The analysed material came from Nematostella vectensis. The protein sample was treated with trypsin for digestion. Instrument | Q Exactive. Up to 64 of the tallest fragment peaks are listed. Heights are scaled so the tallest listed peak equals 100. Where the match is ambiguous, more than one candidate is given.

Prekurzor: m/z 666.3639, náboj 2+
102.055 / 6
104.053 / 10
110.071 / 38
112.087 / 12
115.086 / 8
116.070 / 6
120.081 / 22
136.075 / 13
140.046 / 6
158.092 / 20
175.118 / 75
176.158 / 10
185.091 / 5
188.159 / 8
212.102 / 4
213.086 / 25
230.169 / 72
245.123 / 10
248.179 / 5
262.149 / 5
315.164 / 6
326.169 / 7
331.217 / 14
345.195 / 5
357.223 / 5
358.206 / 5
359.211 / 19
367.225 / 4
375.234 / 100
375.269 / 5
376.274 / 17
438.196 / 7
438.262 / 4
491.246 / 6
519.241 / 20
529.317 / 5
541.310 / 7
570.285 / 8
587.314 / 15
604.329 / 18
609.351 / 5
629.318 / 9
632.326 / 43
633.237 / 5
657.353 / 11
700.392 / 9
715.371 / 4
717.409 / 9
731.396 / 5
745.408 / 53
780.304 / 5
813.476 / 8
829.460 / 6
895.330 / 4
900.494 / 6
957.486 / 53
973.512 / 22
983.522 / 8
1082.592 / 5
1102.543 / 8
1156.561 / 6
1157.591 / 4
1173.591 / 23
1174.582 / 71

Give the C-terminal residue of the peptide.
The residue is arginine (R).

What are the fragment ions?
mz,ion
175.12,y1 +R
262.15,y2 +S
375.23,y3 +I
587.31,y5 +PD
700.39,y6 +I
813.48,y7 +I
973.51,y8 +C(cam)
359.21,b1 +(tmt)-E
519.24,b2 +C(cam)
632.33,b3 +I
745.41,b4 +I
957.49,b6 +PD
1157.59,b8 +IS
158.09,y1-NH3
245.12,y2-NH3
357.22,y3-H2O
358.21,y3-NH3
570.29,y5-NH3
331.22,a1
491.25,a2
604.33,a3
717.41,a4
657.35,precursor-H2O^2
185.09,int(PD-CO)
213.09,int(PD)
326.17,int(IPD)
102.06,immonium E
112.09,immonium R-NH3
230.17,tag ion

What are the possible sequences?
(tmt)-EC(cam)IIPDISR (0.99)

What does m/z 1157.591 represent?
The peak at m/z 1157.591 is assigned to b8, which represents the first 8 residues (ECIIPDIS), charge 1+.